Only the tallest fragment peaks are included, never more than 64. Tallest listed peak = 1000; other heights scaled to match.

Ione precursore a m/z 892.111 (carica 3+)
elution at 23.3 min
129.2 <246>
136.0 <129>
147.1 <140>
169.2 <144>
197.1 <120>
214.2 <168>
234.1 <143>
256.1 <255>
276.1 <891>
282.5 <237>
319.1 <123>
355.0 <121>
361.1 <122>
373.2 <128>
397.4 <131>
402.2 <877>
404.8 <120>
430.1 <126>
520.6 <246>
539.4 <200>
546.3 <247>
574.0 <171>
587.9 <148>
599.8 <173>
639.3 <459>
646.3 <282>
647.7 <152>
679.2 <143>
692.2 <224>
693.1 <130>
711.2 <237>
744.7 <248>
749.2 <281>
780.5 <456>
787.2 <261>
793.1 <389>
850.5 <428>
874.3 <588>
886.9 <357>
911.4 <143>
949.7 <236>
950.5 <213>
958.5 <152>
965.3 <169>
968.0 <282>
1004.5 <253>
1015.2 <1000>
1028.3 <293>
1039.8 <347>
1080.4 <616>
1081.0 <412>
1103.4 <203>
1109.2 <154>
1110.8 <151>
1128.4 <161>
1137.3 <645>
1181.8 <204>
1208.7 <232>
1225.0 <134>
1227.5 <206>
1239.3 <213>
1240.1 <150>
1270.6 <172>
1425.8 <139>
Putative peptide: GRPTPGFHHGEGSGNAVQEIMIPASK (confidence 90%)
Elemental formula: C115H180N36O36S | Intensity explained: 34% | Cleavages seen: 10 of 25 | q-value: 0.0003 | Measured neutral mass: 2673.311 Da
Fragment assignments:
1015.2: b20^2
402.2: y4
1137.3: b22^2
1080.4: b21^2
639.3: b19^3
780.5: b16^2
850.5: b8
646.3: y6
744.7: b15^2
214.2: b2
958.5: b19^2
234.1: y2
147.1: y1
197.1: b2-NH3

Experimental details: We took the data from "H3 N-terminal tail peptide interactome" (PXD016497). The sample was taken from Xenopus laevis. The sample: material: egg extract; extract: biotinylated H3.3 N-terminal tail peptide pull-down, streptavidin beads. Peptides were produced with trypsin as the protease. Fragmentation by HCD; spectra measured on Orbitrap Fusion. Fragment tolerance: 0.5 m/z.